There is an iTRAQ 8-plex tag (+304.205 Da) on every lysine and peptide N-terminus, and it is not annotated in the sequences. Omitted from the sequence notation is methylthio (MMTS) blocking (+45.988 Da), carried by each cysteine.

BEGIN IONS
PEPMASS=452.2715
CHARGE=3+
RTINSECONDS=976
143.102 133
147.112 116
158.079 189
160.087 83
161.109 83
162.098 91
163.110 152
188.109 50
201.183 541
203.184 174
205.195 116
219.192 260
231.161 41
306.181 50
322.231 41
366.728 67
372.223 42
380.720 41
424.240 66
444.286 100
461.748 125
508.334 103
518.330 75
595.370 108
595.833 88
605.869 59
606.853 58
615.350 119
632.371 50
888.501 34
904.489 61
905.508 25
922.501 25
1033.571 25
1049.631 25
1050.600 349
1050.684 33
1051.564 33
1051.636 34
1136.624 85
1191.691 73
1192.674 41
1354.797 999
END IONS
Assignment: RGNQSGK (90%)
Modifications: only the fixed ones; Chemical formula: C42[13C]14H99N19[15N]2O17; Precursor error: -0.8 ppm; Intensity explained: 33%; Backbone bonds with an ion: 6 of 6
Interpreted peaks: 508.33 = y2+ +GK, 595.37 = y3+ +S, 231.16 = b1++ +R, 518.33 = b2+ +G, 632.37 = b3+ +N, 380.72 = b4++ +Q, 424.24 = b5++ +S, 904.49 = b6+ +G, 615.35 = b3-NH3+, 1354.80 = p+

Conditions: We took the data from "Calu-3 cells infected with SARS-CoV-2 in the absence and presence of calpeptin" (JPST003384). Sample origin: Homo sapiens. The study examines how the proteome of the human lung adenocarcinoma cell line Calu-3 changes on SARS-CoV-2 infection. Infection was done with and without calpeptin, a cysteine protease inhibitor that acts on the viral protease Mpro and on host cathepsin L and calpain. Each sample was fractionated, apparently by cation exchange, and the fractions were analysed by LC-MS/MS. The sample: strain: Calu-3; material: cells. The digesting enzyme was trypsin. Data acquired on TripleTOF 5600.